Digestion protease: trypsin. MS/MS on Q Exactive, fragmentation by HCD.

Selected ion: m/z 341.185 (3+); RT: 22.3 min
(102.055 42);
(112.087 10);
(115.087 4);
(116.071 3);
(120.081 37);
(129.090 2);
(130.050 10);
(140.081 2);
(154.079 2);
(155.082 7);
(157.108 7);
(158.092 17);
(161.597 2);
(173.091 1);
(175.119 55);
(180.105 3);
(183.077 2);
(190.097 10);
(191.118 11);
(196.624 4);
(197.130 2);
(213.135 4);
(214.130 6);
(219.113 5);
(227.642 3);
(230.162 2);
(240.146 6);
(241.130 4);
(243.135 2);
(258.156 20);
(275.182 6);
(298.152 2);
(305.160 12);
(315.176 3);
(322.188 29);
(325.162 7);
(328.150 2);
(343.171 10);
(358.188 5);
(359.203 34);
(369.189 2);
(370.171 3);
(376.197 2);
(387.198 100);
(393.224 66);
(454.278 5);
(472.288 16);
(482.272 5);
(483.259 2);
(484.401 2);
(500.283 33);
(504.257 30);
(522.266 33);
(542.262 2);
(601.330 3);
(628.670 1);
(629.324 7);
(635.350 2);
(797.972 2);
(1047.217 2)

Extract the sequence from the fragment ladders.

For precursor m/z 341.185 and charge 3+: neutral mass 1020.533 Da.

In the y series, reading runs from the C-terminus and begins at water plus a proton (19.018):
y1 175.119: +156.101 = R
y2 322.188: +147.069 = F
y3 393.224: +71.036 = A
y4 522.266: +129.042 = E
y5 635.350: +113.084 = L/I
What is left from the last y ion to MH+: 386.19 = a stretch that the mass alone does not identify

b series, reading in from the N-terminus, initial value a proton (1.007):
b2 258.156: +257.149 = a mass that would fit E + K, or R + T
b3 387.198: +129.042 = E
b4 500.283: +113.085 = L/I
b5 629.324: +129.041 = E
Step from the last b ion to MH+ less water: 374.21 = a stretch that the mass alone does not identify

These steps get as far as {257.149}ELEAFR, leaving the gaps open. Each L may be isoleucine.

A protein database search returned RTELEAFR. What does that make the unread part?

The gap of 257.149 is RT, calculated 257.149.
Total: 1020.535 Da calculated, 1020.533 Da from the precursor.

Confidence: almost certain, 99%
What each peak is: 387.198 b3 | 393.224 y3 | 175.119 y1 | 102.055 Imm-E | 120.081 Imm-F | 359.203 a3 | 500.283 b4 | 522.266 y4 | 504.257 y4-18 | 322.188 y2 | 258.156 b2 | 158.092 y1-17 | 472.288 a4 | 305.160 y2-17 | 191.118 AF-28 internal | 112.087 Imm-R-17 | 629.324 b5 | 157.108 y1-18 | 240.146 b2-18 | 219.113 AF internal | 482.272 b4-18 | 241.130 b2-17 | 601.330 a5 | 370.171 b3-17 | 243.135 EL internal | 369.189 b3-18 | 635.350 y5 | 376.197 y3-17 | 483.259 b4-17 | 230.162 a2 | 161.597 y2^2